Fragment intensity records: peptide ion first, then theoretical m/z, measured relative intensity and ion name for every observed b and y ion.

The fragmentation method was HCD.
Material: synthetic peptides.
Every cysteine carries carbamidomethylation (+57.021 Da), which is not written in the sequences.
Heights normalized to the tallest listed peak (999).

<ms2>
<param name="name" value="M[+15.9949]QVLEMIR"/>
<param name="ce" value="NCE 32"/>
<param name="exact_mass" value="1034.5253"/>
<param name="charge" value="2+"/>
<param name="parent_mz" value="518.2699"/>
<Mz>175.119 276.101 288.203 375.170 419.243 488.254 548.286 661.370 760.439 888.497</Mz>
<i>246 423 151 343 247 24 395 999 837 127</i>
<label>"y1" "b2" "y2" "b3" "y3" "b4" "y4" "y5" "y6" "y7"</label>
</ms2>

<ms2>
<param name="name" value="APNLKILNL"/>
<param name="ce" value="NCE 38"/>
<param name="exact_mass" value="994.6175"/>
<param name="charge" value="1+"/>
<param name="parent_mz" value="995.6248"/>
<Mz>169.097 283.140 396.224 524.319 637.403 750.487</Mz>
<i>225 999 588 230 349 104</i>
<label>"b2" "b3" "b4" "b5" "b6" "b7"</label>
</ms2>

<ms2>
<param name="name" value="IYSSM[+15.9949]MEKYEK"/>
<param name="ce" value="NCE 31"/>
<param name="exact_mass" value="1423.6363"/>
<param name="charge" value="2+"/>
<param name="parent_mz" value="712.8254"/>
<Mz>147.113 276.155 277.155 439.219 567.314 574.752 575.251 656.283 696.356 974.432 1061.464 1148.496 1149.495 1311.560</Mz>
<i>150 92 425 129 89 518 93 481 133 129 288 999 413 145</i>
<label>"y1" "y2" "b2" "y3" "y4" "y9^2" "b9^2" "y10^2" "y5" "y7" "y8" "y9" "b9" "y10"</label>
</ms2>

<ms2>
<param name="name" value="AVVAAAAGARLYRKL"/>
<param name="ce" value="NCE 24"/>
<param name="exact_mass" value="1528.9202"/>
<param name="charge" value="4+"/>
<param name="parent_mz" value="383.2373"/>
<Mz>132.102 171.113 270.181 349.886 373.565 397.244 412.255 420.923 453.945 460.295 486.968 488.806 524.325 559.843 595.362 630.880</Mz>
<i>82 379 61 34 34 24 34 33 38 12 28 197 351 511 999 708</i>
<label>"y1" "b2" "b3" "y9^3" "y10^3" "y11^3" "b5" "y12^3" "y13^3" "y7^2" "y14^3" "y8^2" "y9^2" "y10^2" "y11^2" "y12^2"</label>
</ms2>

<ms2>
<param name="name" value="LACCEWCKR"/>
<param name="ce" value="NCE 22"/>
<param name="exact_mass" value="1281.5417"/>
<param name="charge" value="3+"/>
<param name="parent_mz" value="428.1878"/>
<Mz>175.119 185.128 232.126 303.214 325.166 345.159 389.687 463.245 469.702 549.718 585.236 634.232 649.324 778.366 938.397</Mz>
<i>17 115 3 7 16 11 5 21 75 973 999 5 22 18 22</i>
<label>"y1" "b2" "y3^2" "y2" "y4^2" "b3" "y5^2" "y3" "y6^2" "y7^2" "y8^2" "b5" "y4" "y5" "y6"</label>
</ms2>

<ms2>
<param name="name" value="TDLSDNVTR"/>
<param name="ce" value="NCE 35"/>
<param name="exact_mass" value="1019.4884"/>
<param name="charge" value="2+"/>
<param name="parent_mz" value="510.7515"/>
<Mz>175.119 217.082 276.167 330.166 375.235 402.714 417.198 489.278 604.305 691.337 804.421 919.448</Mz>
<i>279 615 105 50 66 36 16 359 312 999 579 120</i>
<label>"y1" "b2" "y2" "b3" "y3" "y7^2" "b4" "y4" "y5" "y6" "y7" "y8"</label>
</ms2>

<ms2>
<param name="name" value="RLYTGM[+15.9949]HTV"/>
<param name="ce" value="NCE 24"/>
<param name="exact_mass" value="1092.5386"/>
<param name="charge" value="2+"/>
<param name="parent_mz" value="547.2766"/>
<Mz>110.071 219.134 270.192 356.193 433.256 438.213 488.737 534.303 560.250 591.325 661.297 738.360 875.419</Mz>
<i>28 122 9 59 21 352 999 25 18 16 19 122 115</i>
<label>"imm(H)" "y2" "b2" "y3" "b3" "b7^2" "b8^2" "b4" "y5" "b5" "y6" "b6" "b7"</label>
</ms2>